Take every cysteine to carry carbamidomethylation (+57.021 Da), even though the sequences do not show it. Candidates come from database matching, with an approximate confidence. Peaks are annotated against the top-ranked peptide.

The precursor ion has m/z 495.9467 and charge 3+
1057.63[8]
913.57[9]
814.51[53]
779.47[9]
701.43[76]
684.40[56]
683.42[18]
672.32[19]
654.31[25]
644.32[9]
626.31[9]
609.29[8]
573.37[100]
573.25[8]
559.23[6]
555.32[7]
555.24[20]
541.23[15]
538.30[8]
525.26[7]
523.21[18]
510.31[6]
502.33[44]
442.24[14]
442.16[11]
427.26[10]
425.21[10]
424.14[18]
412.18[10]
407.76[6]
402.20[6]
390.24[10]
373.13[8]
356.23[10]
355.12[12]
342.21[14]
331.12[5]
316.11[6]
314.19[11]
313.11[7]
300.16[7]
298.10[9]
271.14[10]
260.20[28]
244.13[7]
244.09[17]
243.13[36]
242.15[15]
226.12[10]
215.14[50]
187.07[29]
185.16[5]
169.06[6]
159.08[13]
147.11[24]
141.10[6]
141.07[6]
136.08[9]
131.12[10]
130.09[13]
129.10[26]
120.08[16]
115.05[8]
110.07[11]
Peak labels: 147.11 is y1, 260.20 is y2, 502.33 is y3, 573.37 is y4, 701.43 is y5, 814.51 is y6, 407.76 is y6^2+, 1057.63 is y9, 243.13 is b2, 300.16 is b3, 573.25 is b6, 672.32 is b7, 129.10 is y1-H2O, 130.09 is y1-NH3, 684.40 is y5-NH3, 555.24 is b6-H2O, 654.31 is b7-H2O, 215.14 is a2, 644.32 is a7, 159.08 is internal EG-CO, 169.06 is internal EG-H2O, 187.07 is internal EG, 226.12 is internal GSV-H2O, 242.15 is internal LQ, 244.09 is internal GEG, 244.13 is internal GSV, 298.10 is internal EGE-H2O, 316.11 is internal EGE, 331.12 is internal GEGS, 356.23 is internal K[+114.0429]L, 373.13 is internal EGEG, 427.26 is internal AK[+114.0429]L, 442.24 is internal QAK[+114.0429], 555.32 is internal LQAK[+114.0429]
Shortlist:
1) IEGEGSVLQAK[+114.0429]LK, probability 99%
Chemical formula: C64H112N18O22
Theoretical neutral mass: 1484.8199 Da
Precursor mass error: -1.1 ppm
Backbone bonds with an ion: 10 of 12
From protein: Major vault protein (Mvp, Q9EQK5)
Protein positions: 735-747
Observed mass: 1484.818 Da

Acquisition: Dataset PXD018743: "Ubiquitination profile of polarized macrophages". The analysed material came from Mus musculus. Conditions of this sample: material: macrophages; treatment: vehicle (PBS); extract: K-ε-GG ubiquitin remnant peptide enrichment. Peptides were generated by digestion with trypsin. Acquired on Q Exactive with HCD.